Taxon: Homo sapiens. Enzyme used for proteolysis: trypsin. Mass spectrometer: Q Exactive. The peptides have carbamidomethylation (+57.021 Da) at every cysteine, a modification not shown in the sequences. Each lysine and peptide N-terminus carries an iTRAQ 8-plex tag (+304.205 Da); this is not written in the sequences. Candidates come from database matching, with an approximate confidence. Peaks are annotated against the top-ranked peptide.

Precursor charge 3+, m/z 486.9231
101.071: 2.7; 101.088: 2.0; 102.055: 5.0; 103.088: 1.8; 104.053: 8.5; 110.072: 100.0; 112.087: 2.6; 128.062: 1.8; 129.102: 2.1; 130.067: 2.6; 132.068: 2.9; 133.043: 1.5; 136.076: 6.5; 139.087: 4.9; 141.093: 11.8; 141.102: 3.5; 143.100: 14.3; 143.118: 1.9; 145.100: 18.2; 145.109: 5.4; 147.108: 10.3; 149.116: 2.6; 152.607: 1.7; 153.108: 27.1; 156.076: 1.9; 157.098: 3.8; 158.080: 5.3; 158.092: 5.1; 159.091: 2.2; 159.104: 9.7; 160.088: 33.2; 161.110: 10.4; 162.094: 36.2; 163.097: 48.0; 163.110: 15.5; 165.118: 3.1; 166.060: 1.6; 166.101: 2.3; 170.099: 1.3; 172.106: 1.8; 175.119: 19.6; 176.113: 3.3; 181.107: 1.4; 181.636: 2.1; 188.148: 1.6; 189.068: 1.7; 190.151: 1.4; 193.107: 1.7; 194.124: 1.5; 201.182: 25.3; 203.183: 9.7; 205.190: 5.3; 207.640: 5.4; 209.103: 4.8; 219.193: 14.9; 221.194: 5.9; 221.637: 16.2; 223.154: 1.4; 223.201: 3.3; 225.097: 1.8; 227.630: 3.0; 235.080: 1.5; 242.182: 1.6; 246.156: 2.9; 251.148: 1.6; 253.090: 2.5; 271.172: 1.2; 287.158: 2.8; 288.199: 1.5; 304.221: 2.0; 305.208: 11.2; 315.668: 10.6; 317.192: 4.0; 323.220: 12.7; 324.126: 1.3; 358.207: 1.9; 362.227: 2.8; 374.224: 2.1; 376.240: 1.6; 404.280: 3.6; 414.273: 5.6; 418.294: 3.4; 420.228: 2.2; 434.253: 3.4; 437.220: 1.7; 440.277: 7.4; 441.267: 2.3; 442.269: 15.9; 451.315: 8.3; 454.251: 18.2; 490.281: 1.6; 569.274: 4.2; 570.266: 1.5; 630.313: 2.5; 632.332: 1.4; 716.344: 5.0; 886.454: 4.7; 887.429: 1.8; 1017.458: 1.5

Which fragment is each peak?
* 175.119 = y1
* 246.156 = y2
* 317.192 = y3
* 454.251 = y4
* 227.630 = y4++
* 569.274 = y5
* 716.344 = y6
* 886.454 = y8
* 442.269 = b1
* 221.637 = b1++
* 287.158 = b2++
* 315.668 = b3++
* 158.092 = y1-NH3
* 437.220 = y4-NH3
* 414.273 = a1
* 324.126 = internal-DHA
* 104.053 = imm(M)
* 110.072 = imm(H)
* 112.087 = imm(R-NH3)

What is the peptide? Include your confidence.
HMGLFDHAAR
Match confidence: confident, 99%

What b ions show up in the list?
b1, b2 and b3.

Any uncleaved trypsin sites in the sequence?
The peptide contains none.